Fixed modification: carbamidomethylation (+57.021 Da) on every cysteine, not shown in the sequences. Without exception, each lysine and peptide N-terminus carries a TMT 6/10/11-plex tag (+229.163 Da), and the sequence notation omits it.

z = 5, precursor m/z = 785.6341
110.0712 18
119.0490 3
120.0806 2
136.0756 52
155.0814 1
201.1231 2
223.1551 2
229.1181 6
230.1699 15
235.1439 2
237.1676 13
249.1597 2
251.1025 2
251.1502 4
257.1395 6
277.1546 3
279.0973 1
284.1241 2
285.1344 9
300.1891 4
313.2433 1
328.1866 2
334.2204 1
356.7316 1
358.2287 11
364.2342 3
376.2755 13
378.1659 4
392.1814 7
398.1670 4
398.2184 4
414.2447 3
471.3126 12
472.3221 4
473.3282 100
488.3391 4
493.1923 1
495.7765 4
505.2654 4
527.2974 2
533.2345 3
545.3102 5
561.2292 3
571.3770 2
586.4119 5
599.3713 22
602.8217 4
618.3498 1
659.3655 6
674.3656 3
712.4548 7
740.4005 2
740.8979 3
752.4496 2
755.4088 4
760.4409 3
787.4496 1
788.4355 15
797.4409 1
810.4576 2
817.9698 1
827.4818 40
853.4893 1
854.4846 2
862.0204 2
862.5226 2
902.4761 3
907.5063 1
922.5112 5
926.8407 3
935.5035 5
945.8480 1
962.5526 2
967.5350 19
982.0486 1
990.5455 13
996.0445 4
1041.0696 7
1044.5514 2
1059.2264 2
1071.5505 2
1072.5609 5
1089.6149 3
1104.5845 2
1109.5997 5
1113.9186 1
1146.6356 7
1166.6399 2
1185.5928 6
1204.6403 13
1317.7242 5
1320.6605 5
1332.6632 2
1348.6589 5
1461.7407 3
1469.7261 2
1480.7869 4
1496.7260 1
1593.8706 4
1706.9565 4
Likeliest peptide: QLQLDYVDLYLIHFPMAMKPGENYLPK (99%)
Chemical formula: C176[13C]12H290N37[15N]3O46S2
Precursor mass error: +0.1 ppm
Backbone bonds with an ion: 22 of 26
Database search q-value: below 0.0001
Protein: Estradiol 17 beta-dehydrogenase 5 (Akr1c6, P70694)
Location: 105-131
Measured neutral mass: 3923.134 Da
Fragment assignments: 376.2755 (y1+), 473.3282 (y2+), 237.1676 (y2++), 586.4119 (y3+), 1146.6356 (y8+), 752.4496 (y9++), 817.9698 (y10++), 853.4893 (y11++), 967.5350 (y13++), 1041.0696 (y14++), 1109.5997 (y15++), 907.5063 (y19+++), 945.8480 (y20+++), 358.2287 (b1+), 471.3126 (b2+), 599.3713 (b3+), 712.4548 (b4+), 827.4818 (b5+), 990.5455 (b6+), 1089.6149 (b7+), 1204.6403 (b8+), 1317.7242 (b9+), 1480.7869 (b10+), 1593.8706 (b11+), 1706.9565 (b12+), 922.5112 (b13++), 996.0445 (b14++), 926.8407 (b19+++), 1059.2264 (b23+++), 810.4576 (b5-NH3+), 571.3770 (a3+), 962.5526 (a6+), 155.0814 (PG internal), 201.1231 (LD-CO internal), 223.1551 (IH-CO internal), 229.1181 (LD internal), 249.1597 (LY-CO internal), 251.1025 (DY-CO internal), 251.1502 (IH internal), 257.1395 (HF-CO internal), 277.1546 (LY internal), 279.0973 (DY internal), 284.1241 (PGE internal), 285.1344 (HF internal), 328.1866 (VDL internal), 364.2342 (LIH internal), 378.1659 (DYV internal), 392.1814 (LDY internal), 398.1670 (PGEN internal), 398.2184 (IHF internal), 493.1923 (DYVD internal), 505.2654 (DLYL internal), 527.2974 (YLIH internal), 561.2292 (PGENY internal), 788.4355 (PMAMK internal), 110.0712 (imm(H)), 120.0806 (imm(F)), 136.0756 (imm(Y)), 230.1699 (cleaved tag)

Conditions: The material is from Mus musculus. Experimental condition: strain: C57BL/6N; sex: male and female mixed in TMT set. Digestion protease: trypsin. Spectra were recorded on Orbitrap Exploris 240 using HCD fragmentation.